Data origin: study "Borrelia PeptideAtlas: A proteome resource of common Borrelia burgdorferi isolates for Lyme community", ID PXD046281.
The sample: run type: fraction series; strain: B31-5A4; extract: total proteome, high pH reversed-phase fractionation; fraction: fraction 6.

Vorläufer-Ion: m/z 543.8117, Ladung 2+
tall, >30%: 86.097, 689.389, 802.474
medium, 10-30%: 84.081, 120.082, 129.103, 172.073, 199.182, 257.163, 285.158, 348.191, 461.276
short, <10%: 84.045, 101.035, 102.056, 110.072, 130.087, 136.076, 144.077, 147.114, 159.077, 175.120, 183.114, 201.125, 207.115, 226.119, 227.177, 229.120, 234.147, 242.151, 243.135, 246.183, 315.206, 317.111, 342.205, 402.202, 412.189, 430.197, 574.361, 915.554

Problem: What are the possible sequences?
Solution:
1. [+42.0106]-ELLLDLKNS (confidence 90%)

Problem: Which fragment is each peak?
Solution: [(348.191, "y3"), (461.276, "y4"), (689.389, "y6"), (802.474, "y7"), (915.554, "y8"), (199.182, "internal-LL-28"), (201.125, "internal-LD-28"), (227.177, "internal-LL"), (229.120, "internal-LD"), (342.205, "internal-LLD"), (84.045, "imm. E-18"), (84.081, "imm. K-17"), (86.097, "imm. L/I"), (102.056, "imm. E")]

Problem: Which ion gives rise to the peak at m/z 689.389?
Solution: Identity of m/z 689.389: y6 - the last 6 residues (LDLKNS), charge 1+.

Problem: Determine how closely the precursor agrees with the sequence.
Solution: Calculated m/z 543.8057 implies an error of +11.0 ppm.

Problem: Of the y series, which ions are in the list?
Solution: y3, y4, y6, y7 and y8.